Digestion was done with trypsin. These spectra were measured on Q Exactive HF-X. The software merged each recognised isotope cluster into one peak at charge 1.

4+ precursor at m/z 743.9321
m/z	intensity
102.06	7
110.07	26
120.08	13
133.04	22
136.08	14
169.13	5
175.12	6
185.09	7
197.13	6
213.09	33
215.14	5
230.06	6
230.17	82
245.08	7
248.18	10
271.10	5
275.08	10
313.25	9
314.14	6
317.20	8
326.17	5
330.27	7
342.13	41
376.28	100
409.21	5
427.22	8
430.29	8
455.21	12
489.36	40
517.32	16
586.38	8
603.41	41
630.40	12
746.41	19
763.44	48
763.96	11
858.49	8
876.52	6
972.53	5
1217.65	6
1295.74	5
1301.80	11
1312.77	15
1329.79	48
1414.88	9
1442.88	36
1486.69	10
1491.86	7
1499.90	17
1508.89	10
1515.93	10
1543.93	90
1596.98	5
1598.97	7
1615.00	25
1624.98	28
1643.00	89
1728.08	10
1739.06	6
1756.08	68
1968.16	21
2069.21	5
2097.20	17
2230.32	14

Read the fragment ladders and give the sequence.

Precursor m/z = 743.9321, charge = 4+, neutral mass = 2971.699 Da.

Take water plus a proton (19.018) as the start and read the y series from the C-terminus:
y1 376.28: +357.26 = K(+229.16)
y2 489.36: +113.08 = L/I
y3 603.41: +114.05 = N
y4 763.44: +160.03 = C(+57.02)
y5 876.52: +113.08 = L/I
y(n) 1217.65: +341.13 = an unassigned stretch
Last y ion to MH+: 1755.06 = an unassigned stretch

b series, read from the N-terminus, starting from a proton (1.007):
b1 317.20: +316.19 = S with the terminal +229.16
b2 430.29: +113.09 = L/I
b3 517.32: +87.03 = S
b4 630.40: +113.08 = L/I
b6 858.49: +228.09 = a mass that would fit M + P, or N + N
b7 972.53: +114.04 = N
b8 1329.79: +357.26 = K(+229.16)
b9 1442.88: +113.09 = L/I
b10 1543.93: +101.05 = T
b11 1643.00: +99.07 = V
b12 1756.08: +113.08 = L/I
b14 1968.16: +212.08 = a mass that would fit D + P
b15 2097.20: +129.04 = E

Together the steps give [TMT6plex]-SLSL(228.09 Da)NK[TMT6plex]LTVL(212.08 Da)ELC[Carbamidomethyl]NLK[TMT6plex], with each open stretch written as its mass. Leu and Ile weigh the same, so both are written L.

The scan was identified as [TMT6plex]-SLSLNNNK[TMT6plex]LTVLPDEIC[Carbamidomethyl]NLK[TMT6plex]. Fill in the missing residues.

228.09 = NN (calculated 228.086)
212.08 = PD (calculated 212.080)
Calculated mass 2971.698 Da; observed 2971.699 Da.

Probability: 99%
Matched peaks: 376.28 is y1+ | 489.36 is y2+ | 603.41 is y3+ | 763.44 is y4+ | 876.52 is y5+ | 1217.65 is y8+ | 317.20 is b1+ | 430.29 is b2+ | 517.32 is b3+ | 630.40 is b4+ | 858.49 is b6+ | 972.53 is b7+ | 1329.79 is b8+ | 1442.88 is b9+ | 1543.93 is b10+ | 1643.00 is b11+ | 1756.08 is b12+ | 1968.16 is b14+ | 2097.20 is b15+ | 586.38 is y3-NH3+ | 746.41 is y4-NH3+ | 1312.77 is b8-NH3+ | 1624.98 is b11-H2O+ | 1739.06 is b12-NH3+ | 1301.80 is a8+ | 1414.88 is a9+ | 1515.93 is a10+ | 1615.00 is a11+ | 1728.08 is a12+ | 2069.21 is a15+ | 185.09 is int(PD-CO) | 197.13 is int(LT-H2O) | 213.09 is int(PD) | 215.14 is int(LT) | 245.08 is int(DE) | 275.08 is int(C[Carbamidomethyl]N) | 326.17 is int(LPD) | 342.13 is int(PDE) | 455.21 is int(LPDE) | 102.06 is imm. E | 133.04 is imm. C(cam) | 230.17 is whole tag